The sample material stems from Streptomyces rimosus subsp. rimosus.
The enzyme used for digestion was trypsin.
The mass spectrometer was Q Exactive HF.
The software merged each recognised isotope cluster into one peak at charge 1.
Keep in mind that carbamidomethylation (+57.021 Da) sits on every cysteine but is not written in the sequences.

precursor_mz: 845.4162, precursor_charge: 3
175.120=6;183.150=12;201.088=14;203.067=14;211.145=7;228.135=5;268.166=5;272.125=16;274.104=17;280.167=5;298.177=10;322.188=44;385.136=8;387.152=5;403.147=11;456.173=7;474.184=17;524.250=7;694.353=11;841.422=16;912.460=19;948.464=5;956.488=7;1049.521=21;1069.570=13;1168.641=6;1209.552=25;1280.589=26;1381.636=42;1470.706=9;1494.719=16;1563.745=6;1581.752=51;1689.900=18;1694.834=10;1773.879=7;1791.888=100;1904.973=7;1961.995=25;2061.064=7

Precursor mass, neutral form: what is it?
Evaluating 3 × (m/z − 1.00728) gives 2533.227 Da.

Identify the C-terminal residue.
R = arginine.

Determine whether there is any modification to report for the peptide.
The answer is no.

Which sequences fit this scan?
SDAEAVGLPISLTACHAFGLSDFR
Estimated probability: 99%
Close rivals: none

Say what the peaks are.
y16 (1791.888); y14 (1581.752); y2 (322.188); y12 (1381.636); y11 (1280.589); y10 (1209.552); y18 (1961.995); y9 (1049.521); y8 (912.460); b3 (274.104); b5 (474.184); y7 (841.422); y13 (1494.719); internal AEA (272.125); b2 (203.067); internal AE (201.088); internal LP-CO (183.150); b4 (403.147); y6 (694.353); internal PIS (298.177); y15 (1694.834); b4-H2O (385.136); y19 (2061.064); y16-H2O (1773.879); y17 (1904.973); y4 (524.250); internal LP (211.145); b5-H2O (456.173); y14-H2O (1563.745); y1 (175.120); internal PIS-H2O (280.167); internal GLP (268.166); internal AVG (228.135); internal DAEA (387.152)

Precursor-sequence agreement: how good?
Calculation gives m/z 845.4163, hence an error of -0.1 ppm.